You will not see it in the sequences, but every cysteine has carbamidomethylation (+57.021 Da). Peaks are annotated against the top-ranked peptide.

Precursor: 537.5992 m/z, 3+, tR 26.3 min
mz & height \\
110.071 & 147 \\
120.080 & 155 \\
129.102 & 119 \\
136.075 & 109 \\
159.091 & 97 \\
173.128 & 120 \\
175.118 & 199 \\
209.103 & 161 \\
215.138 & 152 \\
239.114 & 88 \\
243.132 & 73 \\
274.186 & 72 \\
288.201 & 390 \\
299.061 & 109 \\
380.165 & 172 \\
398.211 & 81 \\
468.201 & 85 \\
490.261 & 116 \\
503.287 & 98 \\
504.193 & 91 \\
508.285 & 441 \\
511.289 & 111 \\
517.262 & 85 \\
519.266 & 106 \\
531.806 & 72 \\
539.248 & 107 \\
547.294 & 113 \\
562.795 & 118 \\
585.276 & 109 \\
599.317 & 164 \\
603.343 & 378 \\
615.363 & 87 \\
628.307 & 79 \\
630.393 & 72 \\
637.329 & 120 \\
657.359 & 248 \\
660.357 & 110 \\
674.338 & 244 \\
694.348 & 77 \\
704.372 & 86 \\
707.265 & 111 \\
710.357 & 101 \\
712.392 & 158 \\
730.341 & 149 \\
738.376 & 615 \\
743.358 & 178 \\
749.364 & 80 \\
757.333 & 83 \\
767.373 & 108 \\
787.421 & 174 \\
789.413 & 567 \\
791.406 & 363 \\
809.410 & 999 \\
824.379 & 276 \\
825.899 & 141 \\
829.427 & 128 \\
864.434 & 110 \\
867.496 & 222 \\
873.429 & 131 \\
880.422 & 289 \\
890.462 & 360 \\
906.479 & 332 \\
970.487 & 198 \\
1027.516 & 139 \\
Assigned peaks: y1 +R (175.118) | y2 +V (274.186) | y4 +YA (508.285) | y5 +E (637.329) | y6 +T (738.376) | y7 +A (809.410) | y7-H2O (791.406) | y8-H2O (890.462) | a2 (173.128) | Y immonium (136.075)
Hits:
#1 SINECVVATEYAVR (good)
PTMs: only the fixed ones; Molecular formula: C68H111N19O24S; Calculated mass: 1609.7770 Da; Backbone bonds with an ion: 6 of 13; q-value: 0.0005; Source protein: alanine transaminase (PPAR00522_LOCUS7866, A0A7S0UTI2); Stretches of unproven order: S1-V7, Y11-A12

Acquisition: The sample was taken from Polytomella sp. SAG 198.80. The peptides come from proteins digested with trypsin. Analysis was carried out on Q Exactive HF.